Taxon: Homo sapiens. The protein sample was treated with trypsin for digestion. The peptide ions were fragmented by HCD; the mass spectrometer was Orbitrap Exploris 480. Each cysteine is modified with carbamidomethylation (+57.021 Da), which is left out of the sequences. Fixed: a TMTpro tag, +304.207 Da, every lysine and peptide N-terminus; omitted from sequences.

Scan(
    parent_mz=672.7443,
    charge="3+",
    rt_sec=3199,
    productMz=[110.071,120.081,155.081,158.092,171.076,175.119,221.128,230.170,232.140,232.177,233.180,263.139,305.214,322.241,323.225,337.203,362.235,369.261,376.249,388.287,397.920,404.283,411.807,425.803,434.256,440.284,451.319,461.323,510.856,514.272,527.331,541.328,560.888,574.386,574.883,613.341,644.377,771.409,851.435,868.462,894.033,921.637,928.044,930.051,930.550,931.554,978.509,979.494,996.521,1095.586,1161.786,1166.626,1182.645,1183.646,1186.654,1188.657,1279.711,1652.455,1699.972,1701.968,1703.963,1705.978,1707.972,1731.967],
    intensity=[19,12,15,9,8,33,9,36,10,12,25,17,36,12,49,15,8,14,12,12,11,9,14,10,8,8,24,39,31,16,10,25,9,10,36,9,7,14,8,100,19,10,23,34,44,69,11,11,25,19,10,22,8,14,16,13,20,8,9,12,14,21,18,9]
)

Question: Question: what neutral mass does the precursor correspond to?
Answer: Neutral mass: 2015.211 Da; formula: (m/z − 1.00728) × 3.

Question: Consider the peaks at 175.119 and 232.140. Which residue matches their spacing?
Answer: Difference 57.021, in line with glycine (G) (residue mass 57.021).

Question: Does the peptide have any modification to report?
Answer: No, nothing to report.

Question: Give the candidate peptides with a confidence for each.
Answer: KIAVQPGTVGPQGR
Conf.: firm, 99%

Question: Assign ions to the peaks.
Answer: 158.09: y1-NH3, 175.12: y1, 232.14: y2, 305.21: whole tag, 369.26: b1++, 425.80: b2++, 461.32: b3++, 510.86: b4++, 514.27: y5, 574.88: b5++, 613.34: y6, 771.41: y8, 851.44: y9-NH3, 868.46: y9, 921.64: b3, 978.51: y10-H2O, 979.49: y10-NH3, 996.52: y10, 1095.59: y11, 1166.63: y12, 1279.71: y13

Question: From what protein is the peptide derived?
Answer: Collagen alpha-2(IV) chain (COL4A2, P08572), residues 1396 to 1409.

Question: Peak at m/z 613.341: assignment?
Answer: The signal at m/z 613.341 is annotated y6: the last 6 residues (VGPQGR), charge 1+.